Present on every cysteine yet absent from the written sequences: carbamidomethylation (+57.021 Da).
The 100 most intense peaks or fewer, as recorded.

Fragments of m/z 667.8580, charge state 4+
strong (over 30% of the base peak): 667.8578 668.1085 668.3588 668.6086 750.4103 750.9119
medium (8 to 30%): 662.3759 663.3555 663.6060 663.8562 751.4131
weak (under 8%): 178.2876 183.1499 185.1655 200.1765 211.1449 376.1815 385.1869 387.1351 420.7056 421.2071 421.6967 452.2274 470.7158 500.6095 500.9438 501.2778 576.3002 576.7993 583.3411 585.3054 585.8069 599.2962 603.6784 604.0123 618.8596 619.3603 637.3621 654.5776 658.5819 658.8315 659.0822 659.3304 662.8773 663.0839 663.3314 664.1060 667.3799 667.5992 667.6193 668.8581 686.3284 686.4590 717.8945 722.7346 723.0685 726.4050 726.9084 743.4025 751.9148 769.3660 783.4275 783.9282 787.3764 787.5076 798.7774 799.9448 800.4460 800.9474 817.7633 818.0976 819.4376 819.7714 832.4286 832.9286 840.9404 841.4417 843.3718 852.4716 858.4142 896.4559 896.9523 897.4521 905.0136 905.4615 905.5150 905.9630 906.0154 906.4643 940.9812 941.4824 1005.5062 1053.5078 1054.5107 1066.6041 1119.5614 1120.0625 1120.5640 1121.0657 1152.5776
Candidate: QM[+15.9949]QVGGKDPLVPEENDKTTVIALR[+14.0157]
Match probability: 0.85
Could also be: -
Elemental formula: C114H194N32O39S
Theoretical neutral mass: 2667.3902 Da
Precursor error: +4.8 ppm
Bonds covered: 7 of 23
From protein: DNA-directed RNA polymerase subunit omega (rpoZ, P0A802)
Taxon: Escherichia coli
Peak annotations: int PL-CO at 183.1499 | int PL at 211.1449 | b3-NH3 at 387.1351 | b8-H2O 2+ at 421.6967 | b9-NH3 2+ at 470.7158 | y13 3+ at 500.6095 | y13 3+ 13C at 500.9438 | y13 3+ 13C2 at 501.2778 | b11-H2O 2+ at 576.3002 | b11-H2O 2+ 13C at 576.7993 | b11 2+ at 585.3054 | b11 2+ 13C at 585.8069 | y16 3+ at 603.6784 | y16 3+ 13C at 604.0123 | y11 2+ at 637.3621 | precursor-H2O 4+ at 663.3555 | precursor-NH3 4+ at 663.6060 | precursor-NH3 4+ 13C at 663.8562 | precursor-NH3 4+ 13C2 at 664.1060 | precursor 4+ at 667.8578 | precursor 4+ 13C at 668.1085 | precursor 4+ 13C2 at 668.3588 | precursor 4+ 13C3 at 668.6086 | y6 at 686.4590 | y20 3+ at 722.7346 | y20 3+ 13C at 723.0685 | y13 2+ at 750.4103 | y13 2+ 13C at 750.9119 | y13 2+ 13C2 at 751.4131 | y13 2+ 13C3 at 751.9148 | y7 at 787.5076 | y14 2+ at 799.9448 | y14 2+ 13C at 800.4460 | y14 2+ 13C2 at 800.9474 | b8-NH3 at 843.3718 | y16 2+ at 905.0136 | y16 2+ 13C at 905.5150 | y16 2+ 13C2 at 906.0154 | b10-NH3 at 1053.5078 | b10-NH3 13C at 1054.5107 | b11-NH3 at 1152.5776

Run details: Biological source: Escherichia coli. The protease used was trypsin. The measurements used Orbitrap Fusion Lumos as the mass spectrometer and HCD for fragmentation.